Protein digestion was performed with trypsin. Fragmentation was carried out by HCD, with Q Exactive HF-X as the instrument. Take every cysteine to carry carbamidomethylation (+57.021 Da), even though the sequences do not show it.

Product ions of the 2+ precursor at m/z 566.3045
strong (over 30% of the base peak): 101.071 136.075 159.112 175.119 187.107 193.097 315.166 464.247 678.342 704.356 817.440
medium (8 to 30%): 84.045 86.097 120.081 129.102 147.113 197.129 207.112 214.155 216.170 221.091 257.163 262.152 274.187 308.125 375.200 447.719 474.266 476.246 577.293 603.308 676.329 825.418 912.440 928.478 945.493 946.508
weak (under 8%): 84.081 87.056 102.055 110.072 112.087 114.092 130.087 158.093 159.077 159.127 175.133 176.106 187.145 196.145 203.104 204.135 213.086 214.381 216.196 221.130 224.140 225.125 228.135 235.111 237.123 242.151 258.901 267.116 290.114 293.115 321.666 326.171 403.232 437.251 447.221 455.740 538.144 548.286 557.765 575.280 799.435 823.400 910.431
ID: SVQLTEAEVR
ID confidence: near certain
Other candidates: nothing close
Monoisotopic mass: 1130.5932 Da; Error: +1.1 ppm; Explained intensity: 53%; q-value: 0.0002; Measured neutral mass: 1130.594 Da; Residues the ladder does not order: S1-V2
Peak annotations: 159.11 [a_2], 704.36 [y_6], 817.44 [y_7], 101.07 [Q immonium], 187.11 [b_2], 175.12 [y_1], 464.25 [y_8-H2O^2+], 315.17 [b_3], 945.49 [y_8], 274.19 [y_2], 603.31 [y_5], 86.10 [L/I immonium], 84.05 [E-H2O immonium], 474.27 [y_4], 214.16 [int QL-CO], 928.48 [y_8-NH3], 257.16 [y_2-NH3], 242.15 [int QL], 228.14 [int VQ], 403.23 [y_3], 112.09 [R-NH3 immonium], 158.09 [y_1-NH3], 799.44 [y_7-H2O], 102.06 [E immonium]
Probable second peptide in the scan: GYSFTTTAER [z=2] - 221.09 [b_2], 308.13 [b_3], 375.20 [y_3], 476.25 [y_4], 577.29 [y_5], 678.34 [y_6], 912.44 [y_8]